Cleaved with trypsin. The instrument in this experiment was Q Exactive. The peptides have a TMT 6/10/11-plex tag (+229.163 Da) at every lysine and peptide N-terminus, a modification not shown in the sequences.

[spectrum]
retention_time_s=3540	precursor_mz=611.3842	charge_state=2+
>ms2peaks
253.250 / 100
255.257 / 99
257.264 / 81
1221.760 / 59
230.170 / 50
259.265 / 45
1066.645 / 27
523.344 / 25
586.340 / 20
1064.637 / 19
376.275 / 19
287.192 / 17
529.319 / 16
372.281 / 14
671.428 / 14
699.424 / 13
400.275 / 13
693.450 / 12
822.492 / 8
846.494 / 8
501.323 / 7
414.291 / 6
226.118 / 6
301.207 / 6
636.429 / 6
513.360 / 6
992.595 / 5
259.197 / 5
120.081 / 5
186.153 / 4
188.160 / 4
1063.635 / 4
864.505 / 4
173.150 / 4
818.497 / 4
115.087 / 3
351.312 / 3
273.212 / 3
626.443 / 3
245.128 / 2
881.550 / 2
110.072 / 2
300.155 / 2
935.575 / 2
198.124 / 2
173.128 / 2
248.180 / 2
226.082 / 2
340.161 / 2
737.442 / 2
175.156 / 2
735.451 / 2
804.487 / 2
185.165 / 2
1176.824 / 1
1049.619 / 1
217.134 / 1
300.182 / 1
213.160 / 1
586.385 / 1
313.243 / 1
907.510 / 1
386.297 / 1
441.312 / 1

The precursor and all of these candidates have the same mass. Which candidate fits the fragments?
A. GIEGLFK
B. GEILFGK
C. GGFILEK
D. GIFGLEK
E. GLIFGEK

The peptide is GIEGLFK (A). b and y ions matched to peaks: 12 for A, 6 for B, 4 for C, 6 for D and 7 for E.

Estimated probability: 99%
Peak assignments: y1 at 376.275, y2 at 523.344, y3 at 636.429, y4 at 693.450, y5 at 822.492, y6 at 935.575, b1 at 287.192, b2 at 400.275, b3 at 529.319, b4 at 586.340, b5 at 699.424, b6 at 846.494, y5-H2O at 804.487, a1 at 259.197, a2 at 372.281, a3 at 501.323, a5 at 671.428, a6 at 818.497, parent at 1221.760, int(IEG) at 300.155, Imm-F at 120.081, cleaved tag at 230.170